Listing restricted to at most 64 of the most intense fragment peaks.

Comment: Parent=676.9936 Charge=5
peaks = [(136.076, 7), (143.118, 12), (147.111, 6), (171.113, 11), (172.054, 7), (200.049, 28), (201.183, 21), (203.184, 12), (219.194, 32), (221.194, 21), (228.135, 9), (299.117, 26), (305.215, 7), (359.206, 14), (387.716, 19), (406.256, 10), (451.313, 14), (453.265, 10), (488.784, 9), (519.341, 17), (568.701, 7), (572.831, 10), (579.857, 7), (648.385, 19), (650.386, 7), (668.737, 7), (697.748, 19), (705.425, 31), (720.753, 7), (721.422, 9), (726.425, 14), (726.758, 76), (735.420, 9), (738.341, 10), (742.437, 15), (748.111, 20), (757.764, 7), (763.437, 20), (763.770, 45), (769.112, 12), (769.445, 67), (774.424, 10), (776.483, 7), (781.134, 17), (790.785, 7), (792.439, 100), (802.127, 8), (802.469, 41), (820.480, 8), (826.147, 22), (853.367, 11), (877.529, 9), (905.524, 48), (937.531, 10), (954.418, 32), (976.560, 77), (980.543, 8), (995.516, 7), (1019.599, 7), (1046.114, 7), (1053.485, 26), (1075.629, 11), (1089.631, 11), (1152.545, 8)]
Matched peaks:
- y1 +K[iTRAQ8plex], 451.313
- y4^2 +QM[Oxidation]K[iTRAQ8plex], 579.857
- y6^3 +LK[iTRAQ8plex], 568.701
- y9^3 +NAD, 668.737
- y10^2 +S, 1046.114
- y10^3, 697.748
- y11^2 +S, 1089.631
- y11^3, 726.758
- y12^3 +Q, 769.445
- y13^3 +V, 802.469
- y14^3 +A, 826.147
- b1 +[iTRAQ8plex]-T, 406.256
- b2 +L, 519.341
- b3 +E, 648.385
- b4 +S, 735.420
- b5 +G, 792.439
- b6 +L, 905.524
- b7 +A, 976.560
- b8 +V, 1075.629
- b5-H2O, 774.424
- a6, 877.529
- int(GL-CO), 143.118
- int(GL), 171.113
- int(VQ), 228.135
- cleaved tag, 305.215
Call: [iTRAQ8plex]-TLESGLAVQSSNADLK[iTRAQ8plex]QM[Oxidation]K[iTRAQ8plex]K[iTRAQ8plex]
Reliability: almost certain, 99%
Mods: an iTRAQ 8-plex tag on the N-terminus, an iTRAQ 8-plex tag on K16, oxidation on M18, an iTRAQ 8-plex tag on K19 and an iTRAQ 8-plex tag on K20; Elemental formula: C118[13C]28H254N38[15N]4O45S; Calculated mass: 3379.9420 Da; Share of listed intensity explained: 52%; Cleavages seen: 14 of 19; Order not fixed by the main ion series: N12-D14, L15-K16, Q17-K19

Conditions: The sample is from Phaeodactylum tricornutum. The sample: material: cells; fraction: fraction 1. The spectra were recorded on LTQ Orbitrap Velos.